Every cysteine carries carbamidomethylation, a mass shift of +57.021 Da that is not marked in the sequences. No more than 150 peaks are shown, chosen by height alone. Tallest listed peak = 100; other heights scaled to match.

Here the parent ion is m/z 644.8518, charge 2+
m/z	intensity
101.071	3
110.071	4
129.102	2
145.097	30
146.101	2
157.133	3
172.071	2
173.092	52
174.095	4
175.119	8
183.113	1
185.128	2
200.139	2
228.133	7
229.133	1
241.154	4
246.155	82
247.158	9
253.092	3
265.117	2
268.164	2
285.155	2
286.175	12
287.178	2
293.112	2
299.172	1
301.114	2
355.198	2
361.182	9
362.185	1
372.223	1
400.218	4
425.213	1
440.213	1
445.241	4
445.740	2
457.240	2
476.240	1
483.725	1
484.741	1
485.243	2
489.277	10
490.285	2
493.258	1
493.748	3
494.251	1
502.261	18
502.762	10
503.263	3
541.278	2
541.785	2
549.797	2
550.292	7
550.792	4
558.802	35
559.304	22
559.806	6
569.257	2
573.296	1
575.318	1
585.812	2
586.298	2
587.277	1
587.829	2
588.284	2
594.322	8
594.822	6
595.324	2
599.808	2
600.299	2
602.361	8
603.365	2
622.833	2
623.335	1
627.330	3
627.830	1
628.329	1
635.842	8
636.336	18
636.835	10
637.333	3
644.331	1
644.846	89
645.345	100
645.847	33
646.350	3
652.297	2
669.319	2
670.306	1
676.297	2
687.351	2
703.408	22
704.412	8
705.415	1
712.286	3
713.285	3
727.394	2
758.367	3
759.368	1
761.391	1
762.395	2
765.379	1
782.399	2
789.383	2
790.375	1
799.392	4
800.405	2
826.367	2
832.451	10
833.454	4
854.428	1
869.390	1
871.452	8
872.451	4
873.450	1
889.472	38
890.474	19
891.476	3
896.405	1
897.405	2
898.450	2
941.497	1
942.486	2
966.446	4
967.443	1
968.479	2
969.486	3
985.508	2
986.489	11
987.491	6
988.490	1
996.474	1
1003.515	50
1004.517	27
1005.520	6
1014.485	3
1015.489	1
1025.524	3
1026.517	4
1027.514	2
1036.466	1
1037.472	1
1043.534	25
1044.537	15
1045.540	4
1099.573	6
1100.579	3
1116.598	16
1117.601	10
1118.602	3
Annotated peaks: 145.097 = a(2), 146.101 = a(2) 13C, 157.133 = int. AL-CO, 172.071 = int. NG, 173.092 = b(2), 174.095 = b(2) 13C, 175.119 = y(1), 185.128 = int. AL, 200.139 = int. LN-CO, 228.133 = int. LN, 246.155 = y(2), 247.158 = y(2) 13C, 268.164 = b(3)-H2O, 285.155 = int. LNG, 286.175 = b(3), 287.178 = b(3) 13C, 299.172 = int. ALN, 301.114 = int. NGE, 361.182 = y(3), 362.185 = y(3) 13C, 372.223 = a(4), 400.218 = b(4), 440.213 = b(5)-NH3, 445.241 = y(8)^2, 445.740 = y(8)^2 13C, 457.240 = b(5), 489.277 = y(4), 490.285 = y(4) 13C, 493.258 = y(9)-H2O^2, 493.748 = y(9)-NH3^2, 494.251 = y(9)-NH3^2 13C, 502.261 = y(9)^2, 502.762 = y(9)^2 13C, 503.263 = y(9)^2 13C2, 549.797 = y(10)-H2O^2, 550.292 = y(10)-NH3^2, 550.792 = y(10)-NH3^2 13C, 558.802 = y(10)^2, 559.304 = y(10)^2 13C, 559.806 = y(10)^2 13C2, 569.257 = b(6)-NH3, 585.812 = y(11)-NH3^2, 594.322 = y(11)^2, 594.822 = y(11)^2 13C, 595.324 = y(11)^2 13C2, 602.361 = y(5), 603.365 = y(5) 13C, 635.842 = precursor-H2O^2, 636.336 = precursor-NH3^2, 636.835 = precursor-NH3^2 13C, 637.333 = precursor-NH3^2 13C2, 644.846 = precursor^2, 645.345 = precursor^2 13C, 645.847 = precursor^2 13C2, 646.350 = precursor^2 13C3, 669.319 = b(7)-H2O, 670.306 = b(7)-NH3, 703.408 = y(6), 704.412 = y(6) 13C, 705.415 = y(6) 13C2, 782.399 = b(8)-H2O, 832.451 = y(7), 833.454 = y(7) 13C, 889.472 = y(8), 890.474 = y(8) 13C, 891.476 = y(8) 13C2, 985.508 = y(9)-H2O, 986.489 = y(9)-NH3, 987.491 = y(9)-NH3 13C, 988.490 = y(9)-NH3 13C2, 1003.515 = y(9), 1004.517 = y(9) 13C, 1005.520 = y(9) 13C2, 1025.524 = b(10)-H2O, 1026.517 = b(10)-NH3, 1027.514 = b(10)-NH3 13C, 1043.534 = b(10), 1044.537 = b(10) 13C, 1045.540 = b(10) 13C2, 1099.573 = y(10)-NH3, 1100.579 = y(10)-NH3 13C, 1116.598 = y(10), 1117.601 = y(10) 13C, 1118.602 = y(10) 13C2
Sequence: TALNGETIKDAR
Posterior probability: 90%
Alternatives: none found
Mods: none
Error: +8.3 ppm
Explained intensity: 88%
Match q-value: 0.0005
Observed mass: 1287.689 Da
Residues whose order the peaks leave open: none

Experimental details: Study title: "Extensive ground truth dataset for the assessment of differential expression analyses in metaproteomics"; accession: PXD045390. The proteins underwent trypsin digestion. Instrument and fragmentation method: Orbitrap Exploris 480, HCD.